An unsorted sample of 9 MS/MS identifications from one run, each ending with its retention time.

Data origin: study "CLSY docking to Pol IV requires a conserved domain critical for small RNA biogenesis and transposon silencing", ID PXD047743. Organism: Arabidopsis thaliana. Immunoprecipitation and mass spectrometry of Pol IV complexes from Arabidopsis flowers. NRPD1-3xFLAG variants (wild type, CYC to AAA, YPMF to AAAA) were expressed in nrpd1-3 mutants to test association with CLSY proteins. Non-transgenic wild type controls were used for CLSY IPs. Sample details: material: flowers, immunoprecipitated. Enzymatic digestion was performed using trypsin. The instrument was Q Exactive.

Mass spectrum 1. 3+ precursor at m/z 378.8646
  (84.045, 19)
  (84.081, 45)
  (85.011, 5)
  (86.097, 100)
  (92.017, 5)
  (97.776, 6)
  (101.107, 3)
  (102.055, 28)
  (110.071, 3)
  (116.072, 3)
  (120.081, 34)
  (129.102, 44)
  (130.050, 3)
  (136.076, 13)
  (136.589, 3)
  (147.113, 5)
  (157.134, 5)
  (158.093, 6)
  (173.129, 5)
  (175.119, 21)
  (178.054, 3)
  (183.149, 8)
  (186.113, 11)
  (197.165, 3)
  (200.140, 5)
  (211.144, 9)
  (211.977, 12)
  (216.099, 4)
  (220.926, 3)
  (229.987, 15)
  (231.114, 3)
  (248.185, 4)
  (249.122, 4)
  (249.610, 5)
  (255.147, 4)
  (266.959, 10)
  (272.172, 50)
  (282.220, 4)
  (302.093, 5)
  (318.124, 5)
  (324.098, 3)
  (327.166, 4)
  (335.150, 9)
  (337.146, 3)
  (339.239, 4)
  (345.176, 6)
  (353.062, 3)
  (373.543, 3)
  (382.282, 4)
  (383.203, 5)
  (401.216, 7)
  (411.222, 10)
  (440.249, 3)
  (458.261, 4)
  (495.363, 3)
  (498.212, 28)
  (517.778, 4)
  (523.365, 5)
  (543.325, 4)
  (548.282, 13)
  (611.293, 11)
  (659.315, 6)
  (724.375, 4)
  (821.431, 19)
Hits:
  KSELEFEPR [near certain]
Peak labels:
175.119 y1
272.172 y2
136.589 y2²⁺
401.216 y3
548.282 y4
345.176 b3
458.261 b4
158.093 y1-NH3
255.147 y2-NH3
383.203 y3-H2O
659.315 y5-H2O
327.166 b3-H2O
440.249 b4-H2O
101.107 a1
84.045 imm(E-H2O)
84.081 imm(K-NH3)
86.097 imm(L/I)
102.055 imm(E)
120.081 imm(F)
Further peaks fit a co-eluting peptide: LAKPLIYC[Carbamidomethyl]R [z=3] - y2 335.150, y3 498.212, y4 611.293, y5 724.375, y6 821.431
tR = 54.3 min

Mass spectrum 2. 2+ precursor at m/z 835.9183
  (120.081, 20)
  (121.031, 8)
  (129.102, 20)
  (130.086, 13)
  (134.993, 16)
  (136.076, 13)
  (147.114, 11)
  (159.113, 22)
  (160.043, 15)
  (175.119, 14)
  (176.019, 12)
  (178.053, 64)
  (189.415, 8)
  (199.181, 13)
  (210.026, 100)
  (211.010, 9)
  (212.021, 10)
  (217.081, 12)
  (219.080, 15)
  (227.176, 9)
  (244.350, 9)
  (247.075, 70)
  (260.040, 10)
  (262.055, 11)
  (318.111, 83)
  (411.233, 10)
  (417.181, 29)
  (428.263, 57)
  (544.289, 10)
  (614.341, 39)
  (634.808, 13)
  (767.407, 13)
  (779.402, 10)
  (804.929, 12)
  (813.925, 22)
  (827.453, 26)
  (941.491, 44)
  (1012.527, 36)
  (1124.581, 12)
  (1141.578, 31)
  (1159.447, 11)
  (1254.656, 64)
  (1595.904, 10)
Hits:
  DMAVLEANGGVWPGVR [near certain]
Peak labels:
175.119 y1
428.263 y4
614.341 y5
827.453 y8
941.491 y9
1012.527 y10
1141.578 y11
1254.656 y12
247.075 b2
318.111 b3
417.181 b4
411.233 y4-NH3
219.080 a2
tR = 129.8 min

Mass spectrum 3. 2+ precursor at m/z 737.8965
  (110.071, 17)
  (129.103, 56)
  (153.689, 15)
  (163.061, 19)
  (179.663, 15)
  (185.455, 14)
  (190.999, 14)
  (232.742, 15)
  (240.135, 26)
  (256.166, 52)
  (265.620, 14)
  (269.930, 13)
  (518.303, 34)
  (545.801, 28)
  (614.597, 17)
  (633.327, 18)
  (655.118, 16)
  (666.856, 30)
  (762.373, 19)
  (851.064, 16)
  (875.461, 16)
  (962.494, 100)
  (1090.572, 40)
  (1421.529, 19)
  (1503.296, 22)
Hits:
  AALEKSLEDTKNR [near certain]
Peak labels:
518.303 y4
633.327 y5
762.373 y6
875.461 y7
962.494 y8
1090.572 y9
545.801 y9²⁺
666.856 y11²⁺
256.166 b3
tR = 40.8 min

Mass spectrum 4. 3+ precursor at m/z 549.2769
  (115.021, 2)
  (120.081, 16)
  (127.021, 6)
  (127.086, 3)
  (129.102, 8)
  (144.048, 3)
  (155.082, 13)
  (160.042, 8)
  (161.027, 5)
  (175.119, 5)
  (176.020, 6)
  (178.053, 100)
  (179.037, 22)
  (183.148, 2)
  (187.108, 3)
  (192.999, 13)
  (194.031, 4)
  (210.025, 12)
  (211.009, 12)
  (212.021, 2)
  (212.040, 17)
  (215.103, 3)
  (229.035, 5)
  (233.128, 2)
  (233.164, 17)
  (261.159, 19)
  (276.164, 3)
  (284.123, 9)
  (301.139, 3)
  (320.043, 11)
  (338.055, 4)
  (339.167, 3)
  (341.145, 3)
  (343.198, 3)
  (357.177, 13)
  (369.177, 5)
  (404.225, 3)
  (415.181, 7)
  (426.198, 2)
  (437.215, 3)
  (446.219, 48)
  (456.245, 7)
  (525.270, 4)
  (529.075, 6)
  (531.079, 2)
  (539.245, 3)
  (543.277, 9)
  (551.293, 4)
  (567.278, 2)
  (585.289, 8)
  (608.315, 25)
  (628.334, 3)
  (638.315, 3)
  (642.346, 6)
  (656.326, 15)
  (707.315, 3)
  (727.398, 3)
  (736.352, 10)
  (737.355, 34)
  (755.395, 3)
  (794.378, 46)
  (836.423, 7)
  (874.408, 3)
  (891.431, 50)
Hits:
  [Acetyl]-AKDVEAVPGEGFQTR [near certain]
Peak labels:
175.119 y1
276.164 y2
404.225 y3
551.293 y4
608.315 y5
737.355 y6
794.378 y7
891.431 y8
446.219 y8²⁺
357.177 b3
456.245 b4
585.289 b5
656.326 b6
755.395 b7
736.352 b14²⁺
874.408 y8-NH3
437.215 y8-H2O²⁺
339.167 b3-H2O
567.278 b5-H2O
638.315 b6-H2O
628.334 a6
727.398 a7
543.277 p-H2O³⁺
127.086 internal PG-CO
155.082 internal PG
187.108 internal DV-CO
215.103 internal DV
284.123 internal PGE
341.145 internal PGEG
343.198 internal KDV
415.181 internal DVEA
120.081 imm(F)
tR = 85.4 min

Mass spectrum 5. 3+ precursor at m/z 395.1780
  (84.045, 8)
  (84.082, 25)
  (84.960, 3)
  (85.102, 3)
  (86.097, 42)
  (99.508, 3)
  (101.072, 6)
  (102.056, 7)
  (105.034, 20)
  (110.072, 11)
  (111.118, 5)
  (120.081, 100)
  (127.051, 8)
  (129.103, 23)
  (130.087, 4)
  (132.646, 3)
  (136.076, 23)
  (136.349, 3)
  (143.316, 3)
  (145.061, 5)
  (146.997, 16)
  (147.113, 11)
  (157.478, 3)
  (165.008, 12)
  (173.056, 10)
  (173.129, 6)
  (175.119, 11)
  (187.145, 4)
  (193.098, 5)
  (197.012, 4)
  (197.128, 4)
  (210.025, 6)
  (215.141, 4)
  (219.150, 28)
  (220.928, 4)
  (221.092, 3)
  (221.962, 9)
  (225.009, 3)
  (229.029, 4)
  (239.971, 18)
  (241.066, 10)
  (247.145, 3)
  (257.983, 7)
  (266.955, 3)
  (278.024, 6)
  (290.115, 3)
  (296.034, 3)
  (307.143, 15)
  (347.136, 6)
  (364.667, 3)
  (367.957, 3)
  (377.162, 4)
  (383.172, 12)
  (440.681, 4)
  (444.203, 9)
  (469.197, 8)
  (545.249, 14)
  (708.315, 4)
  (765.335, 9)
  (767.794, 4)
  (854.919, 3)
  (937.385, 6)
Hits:
  FVGDGYTHC[Carbamidomethyl]K [near certain]
Peak labels:
147.113 y1
307.143 y2
444.203 y3
545.249 y4
708.315 y5
765.335 y6
383.172 y6²⁺
440.681 y7²⁺
937.385 y8
469.197 y8²⁺
247.145 b2
129.103 y1-H2O
130.087 y1-NH3
290.115 y2-NH3
219.150 a2
145.061 internal GD-CO
173.056 internal GD
193.098 internal GY-CO
221.092 internal GY
84.082 imm(K-NH3)
110.072 imm(H)
120.081 imm(F)
136.076 imm(Y)
tR = 44.6 min

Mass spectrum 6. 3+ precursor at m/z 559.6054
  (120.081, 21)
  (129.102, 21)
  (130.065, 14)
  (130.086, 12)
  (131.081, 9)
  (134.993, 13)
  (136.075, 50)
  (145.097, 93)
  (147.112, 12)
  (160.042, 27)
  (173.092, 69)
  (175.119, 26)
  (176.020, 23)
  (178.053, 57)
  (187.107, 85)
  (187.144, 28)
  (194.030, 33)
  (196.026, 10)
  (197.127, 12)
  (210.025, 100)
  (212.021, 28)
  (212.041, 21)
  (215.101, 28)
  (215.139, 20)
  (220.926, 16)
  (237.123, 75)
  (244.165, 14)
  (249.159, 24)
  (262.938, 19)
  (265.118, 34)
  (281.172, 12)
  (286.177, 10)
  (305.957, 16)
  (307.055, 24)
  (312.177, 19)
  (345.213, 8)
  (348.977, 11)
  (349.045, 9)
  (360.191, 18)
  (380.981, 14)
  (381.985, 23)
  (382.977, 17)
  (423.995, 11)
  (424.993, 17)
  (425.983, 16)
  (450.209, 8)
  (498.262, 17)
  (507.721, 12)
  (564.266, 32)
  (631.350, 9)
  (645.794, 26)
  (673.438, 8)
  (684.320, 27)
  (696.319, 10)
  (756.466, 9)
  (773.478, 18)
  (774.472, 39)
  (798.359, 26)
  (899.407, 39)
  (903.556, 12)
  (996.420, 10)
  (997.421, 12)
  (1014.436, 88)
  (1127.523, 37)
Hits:
  TAITYIDTNGEWHR [near certain]
Peak labels:
175.119 y1
312.177 y2
498.262 y3
684.320 y5
798.359 y6
899.407 y7
450.209 y7²⁺
1014.436 y8
507.721 y8²⁺
1127.523 y9
564.266 y9²⁺
645.794 y10²⁺
696.319 y11²⁺
173.092 b2
286.177 b3
996.420 y8-H2O
997.421 y8-NH3
145.097 a2
136.075 imm(Y)
tR = 87.8 min

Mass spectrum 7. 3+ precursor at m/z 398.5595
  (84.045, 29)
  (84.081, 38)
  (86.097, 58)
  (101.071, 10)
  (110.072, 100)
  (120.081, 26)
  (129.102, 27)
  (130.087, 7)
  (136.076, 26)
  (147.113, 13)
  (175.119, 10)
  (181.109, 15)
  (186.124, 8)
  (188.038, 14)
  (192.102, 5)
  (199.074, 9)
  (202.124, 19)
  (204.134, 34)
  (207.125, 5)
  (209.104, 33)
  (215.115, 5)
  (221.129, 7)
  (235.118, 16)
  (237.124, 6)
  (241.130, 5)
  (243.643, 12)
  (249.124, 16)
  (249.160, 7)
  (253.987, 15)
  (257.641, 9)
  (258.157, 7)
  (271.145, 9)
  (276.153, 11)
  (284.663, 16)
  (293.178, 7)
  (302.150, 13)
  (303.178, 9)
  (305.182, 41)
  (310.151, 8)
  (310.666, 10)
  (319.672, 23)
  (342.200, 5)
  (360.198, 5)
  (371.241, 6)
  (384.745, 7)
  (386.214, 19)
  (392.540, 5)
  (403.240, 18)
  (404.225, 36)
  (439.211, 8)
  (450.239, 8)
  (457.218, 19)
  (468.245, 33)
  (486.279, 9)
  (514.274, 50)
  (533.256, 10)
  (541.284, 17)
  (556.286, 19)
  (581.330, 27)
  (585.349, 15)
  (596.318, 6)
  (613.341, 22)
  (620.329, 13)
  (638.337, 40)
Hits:
  TRQQVLYTGK [near certain]
Peak labels:
147.113 y1
204.134 y2
305.182 y3
468.245 y4
581.330 y5
258.157 b2
386.214 b3
514.274 b4
257.641 b4²⁺
613.341 b5
129.102 y1-H2O
130.087 y1-NH3
186.124 y2-H2O
450.239 y4-H2O
241.130 b2-NH3
249.124 b4-NH3²⁺
596.318 b5-NH3
486.279 a4
585.349 a5
84.045 imm(Q-NH3)
84.081 imm(K-NH3)
86.097 imm(L/I)
101.071 imm(Q)
136.076 imm(Y)
Further peaks fit a co-eluting peptide: HATFVPHTAGR [z=3] - y1 175.119, b2 209.104, y3 303.178, b3 310.151, y4 404.225, b4 457.218, y5 541.284, b5 556.286, y6 638.337
tR = 31.3 min

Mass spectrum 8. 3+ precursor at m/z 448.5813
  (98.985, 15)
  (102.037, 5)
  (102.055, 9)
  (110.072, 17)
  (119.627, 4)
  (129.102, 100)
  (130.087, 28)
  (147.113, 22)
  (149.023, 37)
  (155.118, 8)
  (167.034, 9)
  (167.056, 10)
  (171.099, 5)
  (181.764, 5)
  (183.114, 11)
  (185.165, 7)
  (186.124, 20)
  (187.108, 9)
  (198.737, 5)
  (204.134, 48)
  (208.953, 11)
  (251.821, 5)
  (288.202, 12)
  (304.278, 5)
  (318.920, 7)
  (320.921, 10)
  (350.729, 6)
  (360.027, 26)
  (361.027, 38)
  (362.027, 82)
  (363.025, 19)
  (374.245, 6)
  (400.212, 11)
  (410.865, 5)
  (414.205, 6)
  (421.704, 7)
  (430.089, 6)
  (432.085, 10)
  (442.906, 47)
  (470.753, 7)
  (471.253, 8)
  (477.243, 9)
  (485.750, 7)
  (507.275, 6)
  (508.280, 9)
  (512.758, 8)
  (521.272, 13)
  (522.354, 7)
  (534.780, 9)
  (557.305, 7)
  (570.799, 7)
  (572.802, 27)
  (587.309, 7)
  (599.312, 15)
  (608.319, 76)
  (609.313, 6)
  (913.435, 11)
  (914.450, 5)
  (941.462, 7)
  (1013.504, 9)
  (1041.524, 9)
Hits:
  KAELQRDEAVGK [near certain]
Peak labels:
147.113 y1
204.134 y2
374.245 y4
508.280 y9²⁺
572.802 y10²⁺
608.319 y11²⁺
485.750 b8²⁺
1041.524 b9
521.272 b9²⁺
570.799 b10²⁺
599.312 b11²⁺
129.102 y1-H2O
130.087 y1-NH3
186.124 y2-H2O
187.108 y2-NH3
183.114 b2-NH3
477.243 b8-NH3²⁺
512.758 b9-NH3²⁺
442.906 p-NH3³⁺
102.055 imm(E)
tR = 21.1 min

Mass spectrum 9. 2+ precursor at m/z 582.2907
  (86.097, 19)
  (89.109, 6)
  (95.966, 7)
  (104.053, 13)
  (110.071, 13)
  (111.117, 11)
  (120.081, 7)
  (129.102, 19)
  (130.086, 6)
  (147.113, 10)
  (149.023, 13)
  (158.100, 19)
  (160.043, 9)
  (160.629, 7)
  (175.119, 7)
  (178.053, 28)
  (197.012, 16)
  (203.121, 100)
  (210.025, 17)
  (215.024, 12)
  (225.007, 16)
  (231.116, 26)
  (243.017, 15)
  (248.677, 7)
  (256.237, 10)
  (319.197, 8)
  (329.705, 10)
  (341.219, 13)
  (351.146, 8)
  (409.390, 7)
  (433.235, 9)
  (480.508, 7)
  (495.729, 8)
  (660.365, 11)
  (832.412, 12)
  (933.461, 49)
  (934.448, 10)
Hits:
  MVTGDNINTAK [near certain]
Peak labels:
147.113 y1
319.197 y3
433.235 y4
660.365 y6
832.412 y8
933.461 y9
231.116 b2
129.102 y1-H2O
130.086 y1-NH3
203.121 a2
86.097 imm(L/I)
104.053 imm(M)
tR = 41.8 min